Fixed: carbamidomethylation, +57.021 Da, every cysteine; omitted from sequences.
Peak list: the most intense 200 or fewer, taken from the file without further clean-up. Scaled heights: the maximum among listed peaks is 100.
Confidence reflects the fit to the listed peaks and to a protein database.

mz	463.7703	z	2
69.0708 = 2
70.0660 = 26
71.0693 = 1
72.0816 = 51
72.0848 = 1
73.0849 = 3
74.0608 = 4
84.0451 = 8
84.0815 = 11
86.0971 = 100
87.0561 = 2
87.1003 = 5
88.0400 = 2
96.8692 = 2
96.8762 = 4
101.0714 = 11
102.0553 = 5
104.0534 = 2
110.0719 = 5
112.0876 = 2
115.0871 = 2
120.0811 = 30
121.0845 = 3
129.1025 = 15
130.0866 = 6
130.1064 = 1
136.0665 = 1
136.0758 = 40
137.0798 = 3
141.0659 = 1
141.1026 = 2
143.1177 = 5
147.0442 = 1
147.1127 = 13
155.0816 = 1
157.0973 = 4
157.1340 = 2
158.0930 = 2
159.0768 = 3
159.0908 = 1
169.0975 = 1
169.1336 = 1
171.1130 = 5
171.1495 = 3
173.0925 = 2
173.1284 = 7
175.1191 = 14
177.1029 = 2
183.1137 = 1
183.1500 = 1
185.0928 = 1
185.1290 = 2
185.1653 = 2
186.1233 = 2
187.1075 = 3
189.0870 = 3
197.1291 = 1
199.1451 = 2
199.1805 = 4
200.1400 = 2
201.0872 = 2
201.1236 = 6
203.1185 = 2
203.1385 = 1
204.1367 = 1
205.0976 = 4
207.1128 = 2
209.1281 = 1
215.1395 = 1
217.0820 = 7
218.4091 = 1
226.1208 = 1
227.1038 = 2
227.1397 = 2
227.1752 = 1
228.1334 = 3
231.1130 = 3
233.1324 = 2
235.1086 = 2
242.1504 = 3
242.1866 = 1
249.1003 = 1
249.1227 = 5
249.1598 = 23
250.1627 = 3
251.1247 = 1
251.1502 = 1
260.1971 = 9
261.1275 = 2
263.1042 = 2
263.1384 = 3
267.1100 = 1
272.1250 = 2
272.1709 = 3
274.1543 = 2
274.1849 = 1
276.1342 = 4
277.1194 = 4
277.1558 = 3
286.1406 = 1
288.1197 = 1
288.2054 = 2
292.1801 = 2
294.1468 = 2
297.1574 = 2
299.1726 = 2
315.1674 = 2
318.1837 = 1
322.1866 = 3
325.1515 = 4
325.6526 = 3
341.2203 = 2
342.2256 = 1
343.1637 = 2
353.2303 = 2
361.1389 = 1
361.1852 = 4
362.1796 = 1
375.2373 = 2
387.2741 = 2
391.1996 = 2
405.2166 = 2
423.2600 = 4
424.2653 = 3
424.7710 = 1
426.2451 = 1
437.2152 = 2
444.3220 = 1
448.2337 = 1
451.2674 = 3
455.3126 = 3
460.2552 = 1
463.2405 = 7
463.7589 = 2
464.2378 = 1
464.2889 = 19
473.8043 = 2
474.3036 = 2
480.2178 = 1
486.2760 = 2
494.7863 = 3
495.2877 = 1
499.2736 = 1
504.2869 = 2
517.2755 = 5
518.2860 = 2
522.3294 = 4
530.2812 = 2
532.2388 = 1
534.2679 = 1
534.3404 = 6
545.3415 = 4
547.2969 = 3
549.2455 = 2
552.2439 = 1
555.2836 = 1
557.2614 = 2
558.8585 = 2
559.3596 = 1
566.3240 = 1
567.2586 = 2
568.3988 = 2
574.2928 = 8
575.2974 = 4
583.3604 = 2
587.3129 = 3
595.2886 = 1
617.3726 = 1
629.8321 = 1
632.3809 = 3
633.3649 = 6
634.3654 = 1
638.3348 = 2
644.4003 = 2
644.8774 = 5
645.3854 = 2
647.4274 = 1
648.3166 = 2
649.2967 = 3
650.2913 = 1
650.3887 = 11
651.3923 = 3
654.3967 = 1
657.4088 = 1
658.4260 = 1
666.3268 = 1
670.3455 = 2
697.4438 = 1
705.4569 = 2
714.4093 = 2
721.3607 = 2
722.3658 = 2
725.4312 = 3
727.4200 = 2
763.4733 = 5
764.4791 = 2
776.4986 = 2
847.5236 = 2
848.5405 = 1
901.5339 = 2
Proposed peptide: YLQVYLK [99%]
Explained intensity: 46%
Stretches of unproven order: none
Peak identities:
86.0971 L/I immonium
72.0816 V immonium
136.0758 Y immonium
249.1598 a2
129.1025 y1-18
147.1127 y1
650.3887 y5
84.0815 K-17 immonium
101.0714 Q immonium
260.1971 y2
84.0451 Q-17 immonium
633.3649 y5-17
130.0866 y1-17
763.4733 y6
87.1003 L/I immonium M+1
522.3294 y4
423.2600 y3
277.1558 b2
651.3923 y5 M+1
228.1334 int. QV
137.0798 Y immonium M+1
263.1384 int. VY
73.0849 V immonium M+1
250.1627 a2 M+1
242.1504 int. LQ
391.1996 int. QVY
764.4791 y6 M+1
504.2869 b4
200.1400 int. QV-28
486.2760 b4-18
341.2203 int. LQV
405.2166 b3
634.3654 y5-17 M+1
342.2256 int. LQV M+1
130.1064 y1-18 M+1
242.1866 y2-18

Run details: Sample conditions: organism: Synechococcus; treatment: cyanophage infection. Protein digestion was performed with trypsin. The peptide ions were fragmented by HCD; the mass spectrometer was Q Exactive.